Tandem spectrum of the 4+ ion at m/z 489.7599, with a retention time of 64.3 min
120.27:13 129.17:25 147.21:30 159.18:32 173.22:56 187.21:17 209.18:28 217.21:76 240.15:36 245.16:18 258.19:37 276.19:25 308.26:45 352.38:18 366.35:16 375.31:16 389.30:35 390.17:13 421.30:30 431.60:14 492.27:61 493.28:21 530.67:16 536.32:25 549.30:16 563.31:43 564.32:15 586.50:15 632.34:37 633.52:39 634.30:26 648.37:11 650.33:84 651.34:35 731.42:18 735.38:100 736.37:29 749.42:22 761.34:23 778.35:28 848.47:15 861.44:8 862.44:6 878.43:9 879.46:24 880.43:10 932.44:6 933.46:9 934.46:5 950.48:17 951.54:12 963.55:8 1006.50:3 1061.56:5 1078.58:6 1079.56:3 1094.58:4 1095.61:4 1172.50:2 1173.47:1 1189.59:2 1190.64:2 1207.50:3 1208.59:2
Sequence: AHVLAASVEQATQNFLEK (99%)
Modified residues: none
Monoisotopic mass: 1955.0112 Da
Precursor mass error: -0.4 ppm
Share of listed intensity explained: 56%
Bonds covered: 14 of 17
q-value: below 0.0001
Source protein: Catenin alpha-2 (Ctnna2, Q61301)
Position in protein: 57-74
Taxon: Mus musculus
Observed mass: 1955.010 Da
Residues whose order the peaks leave open: A1-H2, S7-V8, Q13-N14
Identified fragments: y1-18 129.17; y1 147.21; b2 209.18; y2-18 258.19; y2 276.19; b3 308.26; b8(2+) 375.31; y3 389.30; y3 iso1 390.17; b4 421.30; b5 492.27; b5 iso1 493.28; y4 536.32; b6 563.31; b6 iso1 564.32; b7-18 or y5-18 632.34; y5 or b7 650.33; b8-18 731.42; b8 749.42; y6-17 761.34; y6 778.35; y7-18 861.44; b9 878.43; y7 879.46; y7 iso1 880.43; y8-18 932.44; y8-17 933.46; y8-17 iso1 934.46; y8 950.48; y8 iso1 951.54; b10 1006.50; y9-17 1061.56; y9 1078.58; y9 iso1 1079.56; y10-18 1189.59; y10-18 iso1 1190.64; y10 1207.50; y10 iso1 1208.59

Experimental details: Sample: Mus musculus. Sample conditions: strain: Swiss; material: brain synaptic membrane fraction; time: postnatal day 15. Cleaved with trypsin. Setup: Orbitrap Fusion, HCD. The fragment scans are low resolution (about ±0.5 m/z).